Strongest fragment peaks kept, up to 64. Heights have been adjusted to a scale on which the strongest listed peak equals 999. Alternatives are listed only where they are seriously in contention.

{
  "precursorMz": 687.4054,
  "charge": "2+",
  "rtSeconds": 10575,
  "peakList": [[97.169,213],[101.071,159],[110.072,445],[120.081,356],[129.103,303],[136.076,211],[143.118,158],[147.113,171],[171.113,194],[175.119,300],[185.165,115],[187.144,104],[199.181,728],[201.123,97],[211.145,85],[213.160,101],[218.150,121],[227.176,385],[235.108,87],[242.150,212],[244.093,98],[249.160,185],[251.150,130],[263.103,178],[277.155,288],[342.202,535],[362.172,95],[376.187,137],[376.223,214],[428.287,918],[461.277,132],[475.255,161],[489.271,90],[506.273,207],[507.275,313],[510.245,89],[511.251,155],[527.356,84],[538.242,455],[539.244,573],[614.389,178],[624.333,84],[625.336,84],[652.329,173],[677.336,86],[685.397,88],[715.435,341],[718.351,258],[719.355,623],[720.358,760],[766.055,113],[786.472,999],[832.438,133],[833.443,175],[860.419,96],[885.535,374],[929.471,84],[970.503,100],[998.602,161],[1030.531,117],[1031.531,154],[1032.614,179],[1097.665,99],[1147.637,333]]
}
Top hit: ILDFVATSVPIAK
Match confidence: almost certain, 99%
Mods: none
Molecular formula: C65H108N14O18
Calculated mass: 1372.7966 Da
Precursor mass error: -0.3 ppm
Share of listed intensity explained: 44%
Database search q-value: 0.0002
Protein's organism: Drosophila melanogaster
Measured neutral mass: 1372.796 Da
Assignments: 120.081: immonium F, 129.103: y(1)-18, 147.113: y(1), 199.181: a(2), 201.123: y(2)-17, 218.150: y(2), 227.176: b(2), 342.202: b(3), 362.172: int. DFV, 376.187: int. LDF, 428.287: y(4), 461.277: a(4), 475.255: int. LDFV, 489.271: b(4), 527.356: y(5), 614.389: y(6), 715.435: y(7), 786.472: y(8), 885.535: y(9), 1032.614: y(10), 1147.637: y(11)

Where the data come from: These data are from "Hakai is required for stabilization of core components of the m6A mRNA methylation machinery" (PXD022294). The specimen is from Drosophila melanogaster. Experimental condition: strain: S2R+; material: cells; genotype: control knockdown (lacZ dsRNA). For digestion, trypsin was used. MS instrument: Q Exactive Plus | fragmentation: HCD.